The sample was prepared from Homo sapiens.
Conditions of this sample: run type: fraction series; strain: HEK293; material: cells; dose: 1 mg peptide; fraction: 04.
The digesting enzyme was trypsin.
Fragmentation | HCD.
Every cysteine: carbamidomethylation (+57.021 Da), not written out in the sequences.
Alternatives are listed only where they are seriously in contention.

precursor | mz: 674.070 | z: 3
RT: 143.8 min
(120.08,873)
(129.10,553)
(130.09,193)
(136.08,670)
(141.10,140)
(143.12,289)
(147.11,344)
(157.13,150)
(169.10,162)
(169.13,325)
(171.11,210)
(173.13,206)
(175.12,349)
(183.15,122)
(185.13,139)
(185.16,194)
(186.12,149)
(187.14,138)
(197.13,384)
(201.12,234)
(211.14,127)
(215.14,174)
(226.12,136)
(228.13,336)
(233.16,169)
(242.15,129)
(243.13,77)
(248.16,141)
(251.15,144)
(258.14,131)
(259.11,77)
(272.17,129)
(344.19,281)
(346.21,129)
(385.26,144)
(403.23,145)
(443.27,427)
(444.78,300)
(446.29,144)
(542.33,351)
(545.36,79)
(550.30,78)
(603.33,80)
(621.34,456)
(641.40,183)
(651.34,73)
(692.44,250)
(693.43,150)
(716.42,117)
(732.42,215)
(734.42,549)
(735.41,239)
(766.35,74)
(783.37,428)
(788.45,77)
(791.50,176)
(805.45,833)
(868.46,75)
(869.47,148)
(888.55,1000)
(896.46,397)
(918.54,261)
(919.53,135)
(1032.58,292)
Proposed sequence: EHLGLALALNVPVFVVVTK as its M+1 isotope (90%)
Chemical formula: C96H159N23O24
Calculated monoisotopic mass: 2018.1928 Da
Bond coverage: 13 of 18
From protein: GTP-binding protein 1 (GTPBP1, O00178)
Observed mass: 2019.188 Da (M+1 peak)
Order taken from the database: E1-L5
Annotation:
mz,ion
120.08,immonium F
129.10,y1-H2O
130.09,y1-NH3
143.12,LG-CO internal
147.11,y1
157.13,LA-CO internal
169.13,VP-CO internal
171.11,LG internal
173.13,VT-CO internal
185.13,LA internal
197.13,VP internal
201.12,VT internal
215.14,y4-NH3++
228.13,LN internal
242.15,GLA internal
248.16,y2
251.15,HL internal
344.19,PVF internal
346.21,VFV internal
403.23,b8++
443.27,VPVF internal
444.78,y8++
446.29,y4
542.33,y10-H2O++
545.36,y5
550.30,b5
603.33,b6-H2O
621.34,b6
641.40,PVFVVV internal
692.44,y6
716.42,b7-H2O
734.42,b7
791.50,y7
805.45,b8
888.55,y8
918.54,b9
1032.58,b10